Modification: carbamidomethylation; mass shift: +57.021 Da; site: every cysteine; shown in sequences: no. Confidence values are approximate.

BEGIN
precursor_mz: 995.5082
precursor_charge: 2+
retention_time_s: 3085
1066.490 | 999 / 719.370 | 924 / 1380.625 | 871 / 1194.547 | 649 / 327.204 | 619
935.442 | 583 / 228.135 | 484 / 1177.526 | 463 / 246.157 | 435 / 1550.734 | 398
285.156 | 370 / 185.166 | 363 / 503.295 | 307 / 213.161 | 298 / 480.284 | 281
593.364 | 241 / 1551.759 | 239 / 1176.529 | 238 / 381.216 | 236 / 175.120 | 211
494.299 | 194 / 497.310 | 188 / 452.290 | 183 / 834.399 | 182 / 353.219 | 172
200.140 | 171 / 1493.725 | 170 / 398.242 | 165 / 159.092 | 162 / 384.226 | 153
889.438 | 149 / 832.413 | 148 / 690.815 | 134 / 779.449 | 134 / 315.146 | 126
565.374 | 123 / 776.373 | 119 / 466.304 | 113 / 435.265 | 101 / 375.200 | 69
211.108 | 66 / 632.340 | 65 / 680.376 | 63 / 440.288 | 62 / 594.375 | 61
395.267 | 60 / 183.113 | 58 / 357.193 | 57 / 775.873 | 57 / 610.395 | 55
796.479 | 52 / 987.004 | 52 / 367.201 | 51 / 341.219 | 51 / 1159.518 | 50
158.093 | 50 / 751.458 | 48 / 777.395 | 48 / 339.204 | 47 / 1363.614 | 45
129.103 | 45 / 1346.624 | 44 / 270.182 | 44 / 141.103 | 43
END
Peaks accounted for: 158.093 [y1-NH3], 159.092 [W immonium], 175.120 [y1], 185.166 [a2], 200.140 [LN-CO internal], 213.161 [b2], 228.135 [LN internal], 246.157 [y2], 285.156 [NLG internal], 315.146 [WQ internal], 327.204 [b3], 341.219 [LNL internal], 357.193 [y3-H2O], 375.200 [y3], 398.242 [LNLG internal], 440.288 [b4], 480.284 [b5-NH3], 497.310 [b5], 503.295 [y4], 593.364 [b6-NH3], 610.395 [b6], 632.340 [y5], 690.815 [y11++], 719.370 [y6], 775.873 [y13++], 779.449 [b7-NH3], 796.479 [b7], 832.413 [y14++], 834.399 [y7], 889.438 [y15++], 935.442 [y8], 987.004 [precursor-NH3++], 1066.490 [y9], 1176.529 [y10-H2O], 1177.526 [y10-NH3], 1194.547 [y10], 1380.625 [y11], 1550.734 [y13]
Assignment: VLNLGLWQMTDSEKEAR
Probability: 99%
PTMs: none
Chemical formula: C86H140N24O28S
Calculated monoisotopic mass: 1988.9990 Da
Matched intensity: 81%
Bonds covered: 15 of 16
Protein match: F-box/LRR-repeat protein 14 (FBXL14, Q8N1E6)
Species: Homo sapiens
Measured neutral mass: 1989.002 Da
Order not shown by the fragments: V1-L2

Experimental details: Sampled organism(s): Homo sapiens. Proteolysis: trypsin. Note that fragmentation was by HCD.